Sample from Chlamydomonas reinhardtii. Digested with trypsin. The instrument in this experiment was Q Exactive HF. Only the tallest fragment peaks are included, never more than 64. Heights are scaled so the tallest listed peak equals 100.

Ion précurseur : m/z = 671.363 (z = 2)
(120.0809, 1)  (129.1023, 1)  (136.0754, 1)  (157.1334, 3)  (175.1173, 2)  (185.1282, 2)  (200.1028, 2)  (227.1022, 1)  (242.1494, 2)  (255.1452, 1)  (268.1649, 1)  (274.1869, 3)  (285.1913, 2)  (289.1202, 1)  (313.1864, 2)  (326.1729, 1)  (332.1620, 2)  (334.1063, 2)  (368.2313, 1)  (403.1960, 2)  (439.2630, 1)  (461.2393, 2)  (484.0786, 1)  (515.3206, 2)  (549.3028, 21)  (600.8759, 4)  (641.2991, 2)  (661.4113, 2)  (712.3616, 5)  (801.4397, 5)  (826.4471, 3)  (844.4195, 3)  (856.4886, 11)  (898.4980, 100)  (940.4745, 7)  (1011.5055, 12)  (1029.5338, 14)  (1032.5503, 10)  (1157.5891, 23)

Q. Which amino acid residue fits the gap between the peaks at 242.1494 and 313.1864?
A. The two peaks differ by 71.0370; this matches alanine (A), residue mass 71.0371.

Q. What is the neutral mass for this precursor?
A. The m/z less the proton mass (1.00728), all multiplied by 2, is 1340.711 Da.

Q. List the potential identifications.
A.
* LAGAMPEVLEGVR | 99%

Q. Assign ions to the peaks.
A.
* 157.1334 = a2
* 175.1173 = y1
* 185.1282 = b2
* 200.1028 = int(AGA)
* 227.1022 = int(PE)
* 242.1494 = b3
* 274.1869 = y2
* 285.1913 = a4
* 313.1864 = b4
* 801.4397 = y7
* 898.4980 = y8
* 1011.5055 = b10
* 1029.5338 = y9
* 1157.5891 = y11
Likely also present: AIM[Oxidation]ADLYPSFAK (2+, m/z 671.84): b3 332.1620, y5 549.3028, y6 712.3616, y8 940.4745